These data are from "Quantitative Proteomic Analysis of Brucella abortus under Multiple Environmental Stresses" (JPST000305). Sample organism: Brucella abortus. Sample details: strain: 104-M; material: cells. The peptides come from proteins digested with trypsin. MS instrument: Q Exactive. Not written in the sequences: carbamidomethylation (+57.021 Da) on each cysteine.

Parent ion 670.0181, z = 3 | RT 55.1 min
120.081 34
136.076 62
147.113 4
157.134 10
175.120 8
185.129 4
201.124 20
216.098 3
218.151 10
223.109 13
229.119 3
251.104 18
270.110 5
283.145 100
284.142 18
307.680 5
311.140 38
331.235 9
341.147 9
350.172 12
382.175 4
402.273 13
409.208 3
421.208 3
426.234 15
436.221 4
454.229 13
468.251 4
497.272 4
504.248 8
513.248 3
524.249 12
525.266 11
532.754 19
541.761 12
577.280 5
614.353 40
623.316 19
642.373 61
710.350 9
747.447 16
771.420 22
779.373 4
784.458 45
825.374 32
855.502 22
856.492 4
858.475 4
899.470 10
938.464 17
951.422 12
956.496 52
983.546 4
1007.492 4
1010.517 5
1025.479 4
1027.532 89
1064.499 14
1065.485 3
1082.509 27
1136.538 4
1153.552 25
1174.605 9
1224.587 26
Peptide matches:
* DLSAHVSDLSGAALGPDALAK [99%]
Mods: none
Explained intensity: 38%
Protein match: Fumarylacetoacetate hydrolase family protein (BruAb1_0239, Q57FD8)
Residues: 25-45
Taxon: Brucella abortus
Stretches of unproven order: D1-L2, S3-H5, L14-G15, P16-D17
Ions assigned:
147.113	y1
218.151	y2
331.235	y3
402.273	y4
614.353	y6
307.680	y6++
784.458	y8
855.502	y9
983.546	y11
229.119	b2
524.249	b5
623.316	b6
710.350	b7
825.374	b8
938.464	b9
513.248	b10++
1082.509	b11
541.761	b11++
1153.552	b12
577.280	b12++
1224.587	b13
1007.492	b10-H2O
504.248	b10-H2O++
1064.499	b11-H2O
532.754	b11-H2O++
201.124	a2
216.098	internal SGA
270.110	internal GPD
341.147	internal GPDA
Likely interfering peptide: YFAGQEPWALR (2+, m/z 669.34): y1 175.120, b2 311.140, b3 382.175, y5 642.373, y6 771.420, y7 899.470, y8 956.496, y9 1027.532, y10 1174.605